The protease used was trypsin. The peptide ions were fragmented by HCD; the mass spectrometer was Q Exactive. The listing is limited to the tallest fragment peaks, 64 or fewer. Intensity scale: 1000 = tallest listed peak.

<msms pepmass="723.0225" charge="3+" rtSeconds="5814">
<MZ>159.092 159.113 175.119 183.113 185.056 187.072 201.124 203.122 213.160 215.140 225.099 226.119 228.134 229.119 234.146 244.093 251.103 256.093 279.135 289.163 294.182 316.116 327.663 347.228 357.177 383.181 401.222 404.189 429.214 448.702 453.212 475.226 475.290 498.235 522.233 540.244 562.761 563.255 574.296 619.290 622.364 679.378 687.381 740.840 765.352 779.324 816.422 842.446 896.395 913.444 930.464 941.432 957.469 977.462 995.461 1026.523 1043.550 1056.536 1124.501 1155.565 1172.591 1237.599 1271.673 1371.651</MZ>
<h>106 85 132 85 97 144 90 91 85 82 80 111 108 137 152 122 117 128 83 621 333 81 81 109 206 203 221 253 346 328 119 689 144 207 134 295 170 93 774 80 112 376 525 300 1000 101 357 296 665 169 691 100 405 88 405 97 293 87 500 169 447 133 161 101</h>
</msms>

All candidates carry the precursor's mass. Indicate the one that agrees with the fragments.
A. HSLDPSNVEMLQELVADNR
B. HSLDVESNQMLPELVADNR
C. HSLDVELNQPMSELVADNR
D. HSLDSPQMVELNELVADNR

Chosen: D (HSLDSPQMVELNELVADNR). Count of matched b and y ions: 10 for A, 10 for B, 10 for C and 24 for D.

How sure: near certain, 99%
What each peak is:
765.352	b(7)
574.296	y(5)
930.464	y(8)
475.226	y(4)
896.395	b(8)
289.163	y(2)
687.381	y(6)
1124.501	b(10)
1172.591	y(10)
995.461	b(9)
816.422	y(7)
448.702	b(8) 2+
740.840	b(13) 2+
540.244	b(5)
1043.550	y(9)
404.189	y(3)
498.235	b(9) 2+
357.177	internal ELN
383.181	b(7) 2+
562.761	b(10) 2+
913.444	y(8)-NH3
1155.565	y(10)-NH3
1271.673	y(11)
187.072	internal AD
229.119	internal LD
522.233	b(5)-H2O
1237.599	b(11)
175.119	y(1)
244.093	internal NE
453.212	b(4)
226.119	internal PQ
228.134	internal LN
1026.523	y(9)-NH3
201.124	internal SL
977.462	b(9)-H2O
213.160	internal LV
183.113	internal SL-H2O
279.135	y(5)-NH3 2+
225.099	b(2)